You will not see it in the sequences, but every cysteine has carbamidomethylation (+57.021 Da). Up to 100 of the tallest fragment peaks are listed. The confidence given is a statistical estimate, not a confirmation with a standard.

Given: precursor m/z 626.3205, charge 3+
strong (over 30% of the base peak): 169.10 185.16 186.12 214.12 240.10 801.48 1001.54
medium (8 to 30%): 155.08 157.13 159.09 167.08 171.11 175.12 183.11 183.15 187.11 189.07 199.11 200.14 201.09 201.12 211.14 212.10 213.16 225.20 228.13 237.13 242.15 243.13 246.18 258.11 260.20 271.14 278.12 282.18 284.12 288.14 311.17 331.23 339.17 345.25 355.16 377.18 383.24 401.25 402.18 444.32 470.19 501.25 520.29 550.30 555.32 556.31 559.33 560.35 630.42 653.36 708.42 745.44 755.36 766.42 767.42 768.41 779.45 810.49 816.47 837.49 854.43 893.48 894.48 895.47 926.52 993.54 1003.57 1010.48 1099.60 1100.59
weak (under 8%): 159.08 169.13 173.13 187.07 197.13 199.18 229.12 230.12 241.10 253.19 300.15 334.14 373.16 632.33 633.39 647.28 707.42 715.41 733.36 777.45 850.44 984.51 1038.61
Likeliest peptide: NVGMVYNPGEAN(deam)SVVVVK [98%]
Mass error: -0.2 ppm; Explained intensity: 30%; Protein match: ABC transporter, periplasmic substrate-binding protein (Rmet_1211, Q1LP29); Protein positions: 162-179; Organism: Cupriavidus metallidurans
Peak labels:
246.18: y2
345.25: y3
173.13: y3++
444.32: y4
630.42: y6
745.44: y7
1099.60: y11
550.30: y11++
214.12: b2
271.14: b3
402.18: b4
501.25: b5
647.28: b6-NH3
186.12: a2
240.10: int. GEA-H2O
258.11: int. GEA
284.12: int. PGE
288.14: int. VGM
355.16: int. PGEA
377.18: int. VYN
470.19: int. PGEAN(deam)

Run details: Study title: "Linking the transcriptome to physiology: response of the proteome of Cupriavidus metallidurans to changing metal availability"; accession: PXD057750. The sample originates from Cupriavidus metallidurans CH34. Proteolysis was carried out with trypsin. The fragmentation method was HCD, and the measurements were made on Orbitrap Exploris 480.